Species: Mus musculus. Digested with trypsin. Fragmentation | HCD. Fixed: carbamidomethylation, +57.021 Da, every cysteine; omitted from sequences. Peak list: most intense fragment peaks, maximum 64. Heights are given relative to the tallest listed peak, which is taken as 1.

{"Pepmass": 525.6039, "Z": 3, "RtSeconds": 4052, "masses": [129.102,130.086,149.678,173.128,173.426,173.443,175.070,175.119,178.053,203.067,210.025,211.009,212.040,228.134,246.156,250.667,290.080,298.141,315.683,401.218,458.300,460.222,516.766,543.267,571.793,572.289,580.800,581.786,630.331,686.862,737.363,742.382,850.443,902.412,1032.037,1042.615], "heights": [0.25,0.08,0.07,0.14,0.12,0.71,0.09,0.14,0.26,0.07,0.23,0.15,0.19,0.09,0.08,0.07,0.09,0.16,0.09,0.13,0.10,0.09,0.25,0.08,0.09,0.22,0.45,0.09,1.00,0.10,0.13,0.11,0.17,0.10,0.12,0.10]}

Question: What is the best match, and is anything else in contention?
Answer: DSIVQLCTTRPER (99%)

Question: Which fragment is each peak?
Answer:
630.331: y10²⁺
580.800: y9²⁺
516.766: y8²⁺
572.289: y9-NH3²⁺
298.141: b3-H2O
175.119: y1
401.218: y3
742.382: y6-NH3
902.412: y7-NH3
686.862: y11²⁺
175.070: a2
571.793: y9-H2O²⁺
460.222: y7²⁺
228.134: VQ internal
543.267: b5
203.067: b2

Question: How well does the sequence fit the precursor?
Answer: Theory gives m/z 525.6034; the error is then +1.0 ppm.